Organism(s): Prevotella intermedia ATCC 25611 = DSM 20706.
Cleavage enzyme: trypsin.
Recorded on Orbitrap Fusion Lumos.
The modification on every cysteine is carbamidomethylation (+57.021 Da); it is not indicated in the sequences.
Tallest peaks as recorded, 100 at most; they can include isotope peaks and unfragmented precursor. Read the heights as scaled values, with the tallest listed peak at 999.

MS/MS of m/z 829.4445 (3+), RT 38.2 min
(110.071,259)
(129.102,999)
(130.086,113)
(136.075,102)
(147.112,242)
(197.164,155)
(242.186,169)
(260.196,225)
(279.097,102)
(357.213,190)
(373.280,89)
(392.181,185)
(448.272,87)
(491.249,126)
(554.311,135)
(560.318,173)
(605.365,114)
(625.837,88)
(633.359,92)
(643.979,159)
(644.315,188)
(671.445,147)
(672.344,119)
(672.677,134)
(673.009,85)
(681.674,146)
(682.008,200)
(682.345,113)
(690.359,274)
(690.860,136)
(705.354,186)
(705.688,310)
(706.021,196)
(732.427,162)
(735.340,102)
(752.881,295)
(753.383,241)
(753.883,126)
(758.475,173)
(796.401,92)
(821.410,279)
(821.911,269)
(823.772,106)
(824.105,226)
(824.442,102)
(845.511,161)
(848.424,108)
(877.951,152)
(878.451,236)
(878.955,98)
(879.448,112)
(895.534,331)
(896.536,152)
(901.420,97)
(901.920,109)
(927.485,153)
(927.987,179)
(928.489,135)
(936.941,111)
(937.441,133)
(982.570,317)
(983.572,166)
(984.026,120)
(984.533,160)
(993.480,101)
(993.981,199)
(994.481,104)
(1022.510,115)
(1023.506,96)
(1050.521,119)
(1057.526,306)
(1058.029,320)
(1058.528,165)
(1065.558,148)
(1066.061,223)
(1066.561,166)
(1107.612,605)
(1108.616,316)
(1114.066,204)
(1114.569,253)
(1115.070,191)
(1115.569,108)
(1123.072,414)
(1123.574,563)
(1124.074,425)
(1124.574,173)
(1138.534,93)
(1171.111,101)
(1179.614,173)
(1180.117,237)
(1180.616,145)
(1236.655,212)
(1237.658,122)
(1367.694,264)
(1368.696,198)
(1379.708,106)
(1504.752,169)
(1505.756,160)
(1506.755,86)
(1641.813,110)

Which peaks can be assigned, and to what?
147.112 y1 +K, 260.196 y2 +L, 373.280 y3 +L, 671.445 y7, 758.475 y8 +S, 895.534 y9 +H, 448.272 y9++, 1107.612 y11 +PD, 554.311 y11++, 1236.655 y12 +E, 1367.694 y13 +M, 1504.752 y14 +H, 752.881 y14++, 1641.813 y15 +H, 821.410 y15++, 877.951 y16++ +I, 927.485 y17++ +V, 984.026 y18++ +L, 1065.558 y19++ +Y, 1123.072 y20++ +D, 1179.614 y21++ +I, 242.186 b2 +KI, 357.213 b3 +D, 633.359 b5 +YL, 732.427 b6 +V, 845.511 b7 +I, 982.570 b8 +H, 560.318 b9++ +H, 625.837 b10++ +M, 1379.708 b11 +E, 690.359 b11++, 796.401 b13++ +PD, 1057.526 b19++, 1114.066 b20++ +L, 129.102 y1-H2O, 130.086 y1-NH3, 1171.111 y21-NH3++, 605.365 a5, 279.097 internal DY, 392.181 internal IDY, 491.249 internal DYLV, 110.071 imm(H), 136.075 imm(Y), 690.860 b11++ isotope, 753.383 y14++ isotope, 753.883 y14++ 2nd isotope, 821.911 y15++ isotope, 878.451 y16++ isotope, 878.955 y16++ 2nd isotope, 896.536 y9 isotope, 927.987 y17++ isotope, 928.489 y17++ 2nd isotope, 983.572 b8 isotope, 984.533 y18++ isotope, 1058.029 b19++ isotope, 1058.528 b19++ 2nd isotope, 1066.061 y19++ isotope, 1066.561 y19++ 2nd isotope, 1108.616 y11 isotope, 1114.569 b20++ isotope, 1115.070 b20++ 2nd isotope, 1115.569 b20++ 3rd isotope, 1123.574 y20++ isotope, 1124.074 y20++ 2nd isotope, 1124.574 y20++ 3rd isotope, 1180.117 y21++ isotope, 1180.616 y21++ 2nd isotope, 1237.658 y12 isotope, 1368.696 y13 isotope, 1505.756 y14 isotope, 1506.755 y14 2nd isotope

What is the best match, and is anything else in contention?
KIDYLVIHHMEPDHSGGLALLK - 0.99

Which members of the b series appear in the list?
b2, b3, b5, b6, b7, b8, b9, b10, b11, b13, b19 and b20.